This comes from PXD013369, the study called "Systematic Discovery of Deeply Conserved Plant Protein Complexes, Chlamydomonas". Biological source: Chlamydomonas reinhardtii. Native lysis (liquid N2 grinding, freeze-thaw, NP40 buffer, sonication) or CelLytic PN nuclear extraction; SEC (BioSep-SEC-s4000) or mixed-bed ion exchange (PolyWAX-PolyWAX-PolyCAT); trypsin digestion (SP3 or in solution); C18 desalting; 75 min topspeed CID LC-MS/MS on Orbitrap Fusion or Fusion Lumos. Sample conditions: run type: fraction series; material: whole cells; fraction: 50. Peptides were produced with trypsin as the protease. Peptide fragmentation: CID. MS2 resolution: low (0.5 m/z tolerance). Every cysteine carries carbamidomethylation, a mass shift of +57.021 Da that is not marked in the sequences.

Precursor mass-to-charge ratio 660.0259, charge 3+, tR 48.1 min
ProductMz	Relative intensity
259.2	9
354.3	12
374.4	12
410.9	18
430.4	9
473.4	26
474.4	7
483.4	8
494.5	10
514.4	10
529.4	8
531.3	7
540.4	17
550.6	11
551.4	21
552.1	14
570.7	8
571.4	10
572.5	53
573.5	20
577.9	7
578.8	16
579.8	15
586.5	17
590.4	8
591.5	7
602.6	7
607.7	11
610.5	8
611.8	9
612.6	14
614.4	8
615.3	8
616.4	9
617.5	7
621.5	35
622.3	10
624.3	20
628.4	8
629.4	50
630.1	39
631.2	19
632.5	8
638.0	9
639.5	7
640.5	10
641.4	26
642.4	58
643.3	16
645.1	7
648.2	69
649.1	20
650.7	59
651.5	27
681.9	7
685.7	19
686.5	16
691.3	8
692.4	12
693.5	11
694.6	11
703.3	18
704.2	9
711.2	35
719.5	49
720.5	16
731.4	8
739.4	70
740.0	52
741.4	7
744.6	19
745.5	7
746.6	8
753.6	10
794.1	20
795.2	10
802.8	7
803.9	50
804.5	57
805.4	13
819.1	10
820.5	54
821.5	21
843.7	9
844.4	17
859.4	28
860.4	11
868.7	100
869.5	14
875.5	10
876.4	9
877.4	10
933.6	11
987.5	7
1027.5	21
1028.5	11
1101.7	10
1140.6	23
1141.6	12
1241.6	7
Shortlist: {"ELEEGYRPAITFVVVQK": "confident, 99%"}
Modifications: none; Calculated monoisotopic mass: 1977.0571 Da; Precursor error: -0.6 ppm; Intensity explained: 38%; Order not shown by the fragments: E1-L2, P8-A9, V15-K17
Peak identities: 354.3 is b3-18 | 374.4 is y3 | 473.4 is y4 | 474.4 is y4 13C | 483.4 is b4-18 | 540.4 is b5-18 | 551.4 is y10^2 | 572.5 is y5 | 573.5 is y5 13C | 621.5 is b11-18^2 | 629.4 is y11^2 | 703.3 is b6-18 | 711.2 is y12^2 | 719.5 is y6 | 720.5 is y6 13C | 739.4 is y13^2 | 753.6 is b13^2 | 803.9 is y14^2 | 820.5 is y7 | 821.5 is y7 13C | 868.7 is y15^2 | 877.4 is b7 | 933.6 is y8 | 1101.7 is y10 | 1241.6 is b11-18